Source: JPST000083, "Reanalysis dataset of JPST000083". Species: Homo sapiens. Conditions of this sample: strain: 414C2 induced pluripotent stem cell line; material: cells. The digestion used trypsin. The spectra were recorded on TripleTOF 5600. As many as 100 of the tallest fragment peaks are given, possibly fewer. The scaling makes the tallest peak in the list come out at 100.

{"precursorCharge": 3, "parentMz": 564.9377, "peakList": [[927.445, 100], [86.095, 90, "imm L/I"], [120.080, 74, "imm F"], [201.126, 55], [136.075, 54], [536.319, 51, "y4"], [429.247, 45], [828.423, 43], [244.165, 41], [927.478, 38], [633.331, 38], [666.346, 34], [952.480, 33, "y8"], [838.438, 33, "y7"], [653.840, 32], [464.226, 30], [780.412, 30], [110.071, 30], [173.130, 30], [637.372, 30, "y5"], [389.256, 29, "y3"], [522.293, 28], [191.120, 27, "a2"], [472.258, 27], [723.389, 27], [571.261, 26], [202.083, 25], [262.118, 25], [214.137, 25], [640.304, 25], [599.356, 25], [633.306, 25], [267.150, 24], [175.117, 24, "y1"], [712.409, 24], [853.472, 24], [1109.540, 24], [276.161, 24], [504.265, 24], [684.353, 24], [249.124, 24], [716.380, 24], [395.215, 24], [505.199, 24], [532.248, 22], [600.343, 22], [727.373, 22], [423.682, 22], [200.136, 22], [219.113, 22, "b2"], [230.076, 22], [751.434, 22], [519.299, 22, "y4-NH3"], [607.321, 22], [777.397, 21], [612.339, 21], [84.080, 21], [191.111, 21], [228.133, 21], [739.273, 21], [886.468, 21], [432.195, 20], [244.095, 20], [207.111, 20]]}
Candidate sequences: {"AFNSSSFNSNTFLTR": "almost certain, 99%"}
Mods: none | Molecular formula: C74H109N21O25 | Error: +0.5 ppm | Matched intensity: 22% | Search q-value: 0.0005 | Species: Homo sapiens